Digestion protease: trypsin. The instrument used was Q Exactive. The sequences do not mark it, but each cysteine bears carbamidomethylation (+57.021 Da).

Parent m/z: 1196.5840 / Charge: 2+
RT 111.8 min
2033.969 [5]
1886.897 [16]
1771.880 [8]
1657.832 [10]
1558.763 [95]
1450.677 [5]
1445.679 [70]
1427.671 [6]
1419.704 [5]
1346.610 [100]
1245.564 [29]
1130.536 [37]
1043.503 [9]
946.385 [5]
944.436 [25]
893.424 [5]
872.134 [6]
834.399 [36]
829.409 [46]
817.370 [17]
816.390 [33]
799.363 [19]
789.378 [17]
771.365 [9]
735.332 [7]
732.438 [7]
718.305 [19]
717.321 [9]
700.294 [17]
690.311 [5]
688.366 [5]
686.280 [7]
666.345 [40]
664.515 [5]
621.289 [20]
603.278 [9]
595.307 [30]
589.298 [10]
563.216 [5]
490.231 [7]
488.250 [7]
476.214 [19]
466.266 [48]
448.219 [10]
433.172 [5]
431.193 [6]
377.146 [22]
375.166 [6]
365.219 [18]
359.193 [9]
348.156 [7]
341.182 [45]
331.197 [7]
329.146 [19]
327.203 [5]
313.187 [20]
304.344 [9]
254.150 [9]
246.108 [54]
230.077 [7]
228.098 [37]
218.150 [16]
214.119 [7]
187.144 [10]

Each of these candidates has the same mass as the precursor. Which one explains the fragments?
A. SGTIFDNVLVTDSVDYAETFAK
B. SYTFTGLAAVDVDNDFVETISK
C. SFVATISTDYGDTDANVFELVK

SGTIFDNVLVTDSVDYAETFAK, choice A. Number of matched b and y ions: 22 for A, 0 for B and 1 for C.

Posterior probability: 99%
Peak identities: 214.119 [internal NV], 218.150 [y2], 228.098 [b3-18], 230.077 [internal DN], 246.108 [b3], 327.203 [internal NVL], 329.146 [internal DNV], 331.197 [a4], 341.182 [b4-18], 359.193 [b4], 365.219 [y3], 377.146 [internal FDN], 466.266 [y4], 476.214 [internal FDNV], 488.250 [b5-18], 490.231 [internal IFDN], 595.307 [y5], 603.278 [b6-18], 621.289 [b6], 666.345 [y6], 717.321 [b7-18], 718.305 [b7-17], 735.332 [b7], 771.365 [y14-17^2+], 816.390 [b8-18], 817.370 [b8-17], 829.409 [y7], 834.399 [b8], 944.436 [y8], 1043.503 [y9], 1130.536 [y10], 1245.564 [y11], 1346.610 [y12], 1427.671 [y13-18], 1445.679 [y13], 1558.763 [y14], 1657.832 [y15], 1771.880 [y16], 1886.897 [y17], 2033.969 [y18]